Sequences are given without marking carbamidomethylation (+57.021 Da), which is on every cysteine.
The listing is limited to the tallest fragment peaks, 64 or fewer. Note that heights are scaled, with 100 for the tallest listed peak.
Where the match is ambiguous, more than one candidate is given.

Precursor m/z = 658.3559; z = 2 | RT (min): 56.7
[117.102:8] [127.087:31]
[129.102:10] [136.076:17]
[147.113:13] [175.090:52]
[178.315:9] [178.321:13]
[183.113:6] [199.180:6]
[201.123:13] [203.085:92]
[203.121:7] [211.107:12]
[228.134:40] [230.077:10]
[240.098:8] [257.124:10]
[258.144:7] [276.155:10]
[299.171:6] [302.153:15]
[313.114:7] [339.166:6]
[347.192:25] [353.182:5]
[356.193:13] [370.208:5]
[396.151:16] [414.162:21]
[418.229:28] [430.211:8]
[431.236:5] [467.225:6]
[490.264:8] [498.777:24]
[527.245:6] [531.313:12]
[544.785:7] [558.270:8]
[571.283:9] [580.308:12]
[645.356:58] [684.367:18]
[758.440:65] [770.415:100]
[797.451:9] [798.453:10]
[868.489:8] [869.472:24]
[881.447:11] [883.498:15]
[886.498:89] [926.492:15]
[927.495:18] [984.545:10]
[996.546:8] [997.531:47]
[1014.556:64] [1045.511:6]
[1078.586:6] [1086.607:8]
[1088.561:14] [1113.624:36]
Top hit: AMVQQINLAAEK - confident, 99%
Formula: C56H98N16O18S
Theoretical neutral mass: 1314.6966 Da
Error: +0.5 ppm
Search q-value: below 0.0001
Stretches of unproven order: A1-M2
Peak annotations:
[117.102:8] [unknown] [127.087:31] [unknown]
[129.102:10] [y1-H2O] [136.076:17] [unknown]
[147.113:13] [y1] [175.090:52] [a2]
[178.315:9] [unknown] [178.321:13] [unknown]
[183.113:6] [unknown] [199.180:6] [unknown]
[201.123:13] [unknown] [203.085:92] [b2]
[203.121:7] [unknown] [211.107:12] [unknown]
[228.134:40] [int(VQ)] [230.077:10] [unknown]
[240.098:8] [unknown] [257.124:10] [int(QQ)]
[258.144:7] [y2-H2O] [276.155:10] [y2]
[299.171:6] [int(NLA)] [302.153:15] [b3]
[313.114:7] [unknown] [339.166:6] [unknown]
[347.192:25] [y3] [353.182:5] [unknown]
[356.193:13] [int(VQQ)] [370.208:5] [int(QQI)]
[396.151:16] [unknown] [414.162:21] [unknown]
[418.229:28] [y4] [430.211:8] [b4]
[431.236:5] [unknown] [467.225:6] [unknown]
[490.264:8] [unknown] [498.777:24] [y9-H2O^2]
[527.245:6] [unknown] [531.313:12] [y5]
[544.785:7] [unknown] [558.270:8] [b5]
[571.283:9] [unknown] [580.308:12] [unknown]
[645.356:58] [y6] [684.367:18] [unknown]
[758.440:65] [y7] [770.415:100] [unknown]
[797.451:9] [unknown] [798.453:10] [unknown]
[868.489:8] [y8-H2O] [869.472:24] [y8-NH3]
[881.447:11] [b8-NH3] [883.498:15] [unknown]
[886.498:89] [y8] [926.492:15] [unknown]
[927.495:18] [unknown] [984.545:10] [unknown]
[996.546:8] [y9-H2O] [997.531:47] [y9-NH3]
[1014.556:64] [y9] [1045.511:6] [unknown]
[1078.586:6] [unknown] [1086.607:8] [unknown]
[1088.561:14] [unknown] [1113.624:36] [y10]

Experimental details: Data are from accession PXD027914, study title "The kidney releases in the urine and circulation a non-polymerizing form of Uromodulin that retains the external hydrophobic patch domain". Recorded for this sample: organism: Homo sapiens; method: Orbitrap Fusion Lumos, trypsin digest, EThcD. Enzymatic digestion was performed using trypsin. For these spectra the fragmentation method was HCD.